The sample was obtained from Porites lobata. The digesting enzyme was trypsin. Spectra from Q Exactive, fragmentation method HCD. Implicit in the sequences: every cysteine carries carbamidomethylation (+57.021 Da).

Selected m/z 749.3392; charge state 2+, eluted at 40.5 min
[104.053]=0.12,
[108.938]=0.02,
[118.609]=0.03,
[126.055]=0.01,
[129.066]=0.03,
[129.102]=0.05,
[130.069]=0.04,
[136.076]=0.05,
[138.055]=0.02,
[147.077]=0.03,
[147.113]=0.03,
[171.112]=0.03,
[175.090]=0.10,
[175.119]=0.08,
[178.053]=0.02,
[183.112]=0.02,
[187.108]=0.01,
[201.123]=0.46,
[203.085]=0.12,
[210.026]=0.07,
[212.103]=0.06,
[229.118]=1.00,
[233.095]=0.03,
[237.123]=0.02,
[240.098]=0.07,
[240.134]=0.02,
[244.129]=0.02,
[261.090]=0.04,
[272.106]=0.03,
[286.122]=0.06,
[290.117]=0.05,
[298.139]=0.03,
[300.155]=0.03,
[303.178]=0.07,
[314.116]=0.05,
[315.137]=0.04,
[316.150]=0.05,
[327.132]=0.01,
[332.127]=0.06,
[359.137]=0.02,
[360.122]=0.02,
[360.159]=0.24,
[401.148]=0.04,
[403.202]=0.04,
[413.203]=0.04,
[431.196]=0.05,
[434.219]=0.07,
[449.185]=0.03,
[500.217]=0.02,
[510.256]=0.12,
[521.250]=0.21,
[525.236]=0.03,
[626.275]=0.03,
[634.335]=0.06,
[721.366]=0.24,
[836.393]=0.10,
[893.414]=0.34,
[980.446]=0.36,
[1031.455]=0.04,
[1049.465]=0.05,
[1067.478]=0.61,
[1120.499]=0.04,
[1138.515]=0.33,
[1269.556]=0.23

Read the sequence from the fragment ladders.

In neutral form, the 2+ precursor at m/z 749.3392 has a mass of 1496.664 Da.

From the C-terminus, the y series, with water plus one proton (19.018) as its origin:
y1 175.119: +156.101 = R
y2 303.178: +128.059 = Q
y3 434.219: +131.041 = M
y4 521.250: +87.031 = S
y5 634.335: +113.085 = L/I
y6 721.366: +87.031 = S
y7 836.393: +115.027 = D
y8 893.414: +57.021 = G
y9 980.446: +87.032 = S
y10 1067.478: +87.032 = S
y11 1138.515: +71.037 = A
y12 1269.556: +131.041 = M
Subtracting the last y ion from MH+: 228.12 = a mass that would fit D + L/I, or E + V

The b ions, taken from the N-terminus, build up from a proton (1.007):
b2 229.118: +228.111 = a mass that would fit D + L/I, or E + V, or M + P
b3 360.159: +131.041 = M
b4 431.196: +71.037 = A

From these steps alone: <228.111>MASSGDSLSMQR. Leu and Ile weigh the same, so both are written L.

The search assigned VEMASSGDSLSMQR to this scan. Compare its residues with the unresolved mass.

The gap of 228.111 is VE, calculated 228.111.
Total: 1496.660 Da calculated, 1496.664 Da from the precursor.

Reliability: 99%
Ions assigned:
| m/z | ion |
|---|---|
| 104.053 | imm(M) |
| 175.090 | int. MA-28 |
| 175.119 | y1 |
| 201.123 | a2 |
| 203.085 | int. MA |
| 229.118 | b2 |
| 233.095 | int. EM-28 |
| 261.090 | int. EM |
| 272.106 | int. MAS-18 |
| 290.117 | int. MAS |
| 298.139 | int. DSL-18 |
| 303.178 | y2 |
| 314.116 | int. EMA-18 |
| 316.150 | int. DSL |
| 332.127 | int. EMA |
| 360.159 | b3 |
| 403.202 | a4 |
| 431.196 | b4 |
| 434.219 | y3 |
| 500.217 | b5-18 |
| 521.250 | y4 |
| 525.236 | y10-18^2 |
| 626.275 | y12-18^2 |
| 634.335 | y5 |
| 721.366 | y6 |
| 836.393 | y7 |
| 893.414 | y8 |
| 980.446 | y9 |
| 1049.465 | y10-18 |
| 1067.478 | y10 |
| 1120.499 | y11-18 |
| 1138.515 | y11 |
| 1269.556 | y12 |